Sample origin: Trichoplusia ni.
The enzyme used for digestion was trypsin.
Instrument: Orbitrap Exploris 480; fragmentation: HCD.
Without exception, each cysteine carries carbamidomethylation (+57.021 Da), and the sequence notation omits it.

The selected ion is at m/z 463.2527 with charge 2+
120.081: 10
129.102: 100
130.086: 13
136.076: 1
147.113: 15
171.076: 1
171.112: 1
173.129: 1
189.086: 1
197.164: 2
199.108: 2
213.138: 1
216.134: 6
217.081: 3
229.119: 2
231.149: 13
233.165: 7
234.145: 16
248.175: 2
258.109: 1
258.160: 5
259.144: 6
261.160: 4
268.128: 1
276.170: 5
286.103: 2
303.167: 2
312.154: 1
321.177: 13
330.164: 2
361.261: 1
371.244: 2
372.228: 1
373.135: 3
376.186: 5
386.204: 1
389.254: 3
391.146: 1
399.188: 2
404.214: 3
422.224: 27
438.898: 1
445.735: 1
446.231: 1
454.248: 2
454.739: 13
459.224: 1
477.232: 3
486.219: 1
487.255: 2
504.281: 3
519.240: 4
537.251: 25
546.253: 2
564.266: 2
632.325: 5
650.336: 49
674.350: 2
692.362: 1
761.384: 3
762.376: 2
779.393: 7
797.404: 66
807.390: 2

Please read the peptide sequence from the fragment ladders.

Neutral mass 924.491 Da (precursor m/z 463.2527, 2+).

y series, C-terminal residue first, counted from water plus a proton (19.018):
y1 147.113: +128.095 = K
y2 234.145: +87.032 = S
y3 321.177: +87.032 = S
y4 422.224: +101.047 = T
y5 537.251: +115.027 = D
y6 650.336: +113.085 = L/I
y7 797.404: +147.068 = F
Last y ion to whole peptide (MH+): 128.09 = K

Take a proton (1.007) as the start and read the b series from the N-terminus:
b2 276.170: +275.163 = possibly F + K
b3 389.254: +113.084 = L/I
b4 504.281: +115.027 = D
b6 692.362: +188.081 = possibly G + M, or S + T
b7 779.393: +87.031 = S
How far from the last b ion to MH+ minus water? 128.09 = K

This spectrum was matched to KFIDTSSK, which has a computed mass of 924.492 Da. Caveat: nothing in these steps tells L from I.

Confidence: confident, 99%
Fragment assignments: y1 = 147.113; y2 = 234.145; y3 = 321.177; y4 = 422.224; y5 = 537.251; y6 = 650.336; y7 = 797.404; b2 = 276.170; b3 = 389.254; b4 = 504.281; b5(2+) = 303.167; b6 = 692.362; b7 = 779.393; y1-H2O = 129.102; y1-NH3 = 130.086; y2-H2O = 216.134; y4-H2O = 404.214; y5-H2O = 519.240; y6-H2O = 632.325; b2-H2O = 258.160; b2-NH3 = 259.144; b3-H2O = 371.244; b3-NH3 = 372.228; b4-NH3 = 487.255; b6-H2O = 674.350; b7-H2O = 761.384; a2 = 248.175; a3 = 361.261; p-H2O(2+) = 454.248; p-NH3(2+) = 454.739; internal TS-H2O = 171.076; internal TS = 189.086; internal DT = 217.081; internal ID = 229.119; internal FI-CO = 233.165; internal FI = 261.160; internal IDT-H2O = 312.154; internal IDT = 330.164; internal FID = 376.186; internal DTSS = 391.146; internal FIDT = 477.232; imm. F = 120.081